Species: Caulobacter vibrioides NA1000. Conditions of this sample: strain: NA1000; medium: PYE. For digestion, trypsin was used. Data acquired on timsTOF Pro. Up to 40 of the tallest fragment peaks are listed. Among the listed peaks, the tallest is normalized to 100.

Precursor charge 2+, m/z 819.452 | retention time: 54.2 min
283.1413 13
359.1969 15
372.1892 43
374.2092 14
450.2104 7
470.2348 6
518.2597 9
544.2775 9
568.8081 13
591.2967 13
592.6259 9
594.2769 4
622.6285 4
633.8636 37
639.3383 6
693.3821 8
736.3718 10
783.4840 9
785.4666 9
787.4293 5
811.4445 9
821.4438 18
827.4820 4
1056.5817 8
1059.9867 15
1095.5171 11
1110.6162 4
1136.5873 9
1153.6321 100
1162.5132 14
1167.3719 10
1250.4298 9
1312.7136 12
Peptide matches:
#1 (-17.03)-QIFIPQTPLVGSAQR	very likely, 90%
PTMs: cyclisation to pyroglutamate on the N-terminus | Calculated monoisotopic mass: 1636.8937 Da | Bond coverage: 6 of 14 | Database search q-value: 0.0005 | Protein match: Outer membrane protein oprM (CCNA_03299, A0A0H3CB93) | Protein positions: 114-128 | Observed mass: 1636.889 Da | Stretches of unproven order: Q1-F3, Q6-T7, P8-V10, G11-S12, A13-R15
Marked peaks:
283.1413 13 unknown
359.1969 15 unknown
372.1892 43 b(3)
374.2092 14 y(3)
450.2104 7 unknown
470.2348 6 unknown
518.2597 9 y(5)
544.2775 9 unknown
568.8081 13 y(11)-NH3++
591.2967 13 unknown
592.6259 9 unknown
594.2769 4 unknown
622.6285 4 unknown
633.8636 37 y(12)++
639.3383 6 unknown
693.3821 8 unknown
736.3718 10 unknown
783.4840 9 unknown
785.4666 9 unknown
787.4293 5 unknown
811.4445 9 b(7)
821.4438 18 unknown
827.4820 4 y(8)
1056.5817 8 y(10)
1059.9867 15 unknown
1095.5171 11 unknown
1110.6162 4 unknown
1136.5873 9 y(11)-NH3
1153.6321 100 y(11)
1162.5132 14 unknown
1167.3719 10 unknown
1250.4298 9 unknown
1312.7136 12 unknown